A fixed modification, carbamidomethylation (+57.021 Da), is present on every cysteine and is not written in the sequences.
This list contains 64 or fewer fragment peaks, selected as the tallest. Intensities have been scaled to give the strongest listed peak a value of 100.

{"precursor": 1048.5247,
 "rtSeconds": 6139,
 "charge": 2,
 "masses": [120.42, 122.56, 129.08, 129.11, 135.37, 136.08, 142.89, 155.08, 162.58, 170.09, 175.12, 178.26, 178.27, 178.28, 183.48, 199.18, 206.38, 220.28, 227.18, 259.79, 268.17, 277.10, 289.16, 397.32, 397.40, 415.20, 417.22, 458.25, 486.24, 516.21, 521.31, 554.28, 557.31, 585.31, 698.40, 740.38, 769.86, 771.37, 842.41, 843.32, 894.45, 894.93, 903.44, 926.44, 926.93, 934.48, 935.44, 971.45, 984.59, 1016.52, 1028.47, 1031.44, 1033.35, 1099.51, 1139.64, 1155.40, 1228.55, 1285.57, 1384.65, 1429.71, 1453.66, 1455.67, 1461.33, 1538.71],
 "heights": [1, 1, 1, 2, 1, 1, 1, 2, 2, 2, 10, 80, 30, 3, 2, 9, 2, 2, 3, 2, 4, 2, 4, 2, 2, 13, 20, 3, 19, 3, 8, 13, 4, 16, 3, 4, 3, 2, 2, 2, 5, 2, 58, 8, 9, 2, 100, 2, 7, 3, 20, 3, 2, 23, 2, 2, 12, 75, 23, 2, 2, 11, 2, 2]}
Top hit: IIPGLM[+15.9949]AVGEAGCASVHGANR, 0.99
Mods: oxidation on M6 | Theoretical neutral mass: 2095.0303 Da | Bond coverage: 13 of 20 | Protein: Succinate dehydrogenase flavoprotein subunit (sdhA, Q2K3E5) | Protein positions: 392-412 | Observed mass: 2095.035 Da | Order taken from the database: P3-M6, C13-A14, S15-V16, G18-A19
Annotated peaks: 155.08 PG internal, 175.12 y1, 199.18 a2, 227.18 b2, 268.17 IPG internal, 289.16 y2, 415.20 PGLM[+15.9949] internal, 417.22 y4, 486.24 PGLM[+15.9949]A internal, 554.28 y5, 585.31 PGLM[+15.9949]AV internal, 740.38 y7, 903.44 y19-CH4SO++, 926.44 y19-H2O++, 926.93 y19-NH3++, 935.44 y19++, 971.45 y9, 1028.47 y10, 1099.51 y11, 1228.55 y12, 1285.57 y13, 1384.65 y14, 1455.67 y15, 1538.71 y16-CH4SO

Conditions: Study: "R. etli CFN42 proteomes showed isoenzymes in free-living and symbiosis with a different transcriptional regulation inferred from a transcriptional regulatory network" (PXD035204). Species sampled: Rhizobium etli CFN 42. Experimental condition: strain: CFN42; material: bacteroids from root nodules; setting: symbiosis with Phaseolus vulgaris; time: 18 days post-inoculation. Proteins were cut into peptides with trypsin. The measurements used LTQ as the mass spectrometer and HCD for fragmentation.